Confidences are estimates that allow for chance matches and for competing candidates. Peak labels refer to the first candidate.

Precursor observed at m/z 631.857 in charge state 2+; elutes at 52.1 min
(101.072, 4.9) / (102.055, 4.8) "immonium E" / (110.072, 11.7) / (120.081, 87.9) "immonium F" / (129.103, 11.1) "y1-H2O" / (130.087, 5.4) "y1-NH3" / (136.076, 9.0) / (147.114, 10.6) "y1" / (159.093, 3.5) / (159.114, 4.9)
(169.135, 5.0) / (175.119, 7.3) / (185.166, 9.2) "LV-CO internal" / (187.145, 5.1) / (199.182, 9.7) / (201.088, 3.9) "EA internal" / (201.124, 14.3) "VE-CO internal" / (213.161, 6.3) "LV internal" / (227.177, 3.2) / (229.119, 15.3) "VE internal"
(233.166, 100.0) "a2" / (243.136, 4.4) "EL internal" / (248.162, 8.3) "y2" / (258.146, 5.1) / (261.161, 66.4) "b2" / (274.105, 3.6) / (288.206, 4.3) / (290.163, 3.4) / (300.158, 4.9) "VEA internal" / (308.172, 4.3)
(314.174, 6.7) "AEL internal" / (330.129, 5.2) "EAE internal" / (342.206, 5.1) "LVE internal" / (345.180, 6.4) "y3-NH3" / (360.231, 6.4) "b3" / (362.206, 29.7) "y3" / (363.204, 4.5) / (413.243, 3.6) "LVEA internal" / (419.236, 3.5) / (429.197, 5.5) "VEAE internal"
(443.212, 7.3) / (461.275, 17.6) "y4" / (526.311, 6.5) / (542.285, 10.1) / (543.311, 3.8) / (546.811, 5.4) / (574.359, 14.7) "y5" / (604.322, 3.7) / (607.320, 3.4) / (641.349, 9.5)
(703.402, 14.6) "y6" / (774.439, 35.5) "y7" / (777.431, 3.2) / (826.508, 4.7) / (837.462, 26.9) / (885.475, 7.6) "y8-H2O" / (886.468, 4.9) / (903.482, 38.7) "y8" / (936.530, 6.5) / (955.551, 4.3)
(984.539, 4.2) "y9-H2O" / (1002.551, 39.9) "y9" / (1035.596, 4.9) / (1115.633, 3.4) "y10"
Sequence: FLVEAELVNTK
Match confidence: very high
Calculated mass: 1261.6918 Da; Matched intensity: 75%; Bond coverage: 10 of 10; Source protein: Mitochondrial inner membrane m-AAA protease component YTA10 (AFG3, P39925); Location: 172-182; Precursor neutral mass: 1261.699 Da

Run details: Sample source (organism): Saccharomyces cerevisiae. Conditions of this sample: material: mitochondria; genotype: fmp40 deletion; method: Orbitrap Exploris 480, DDA positive mode. The peptides result from digestion with trypsin. Which fragmentation method? HCD.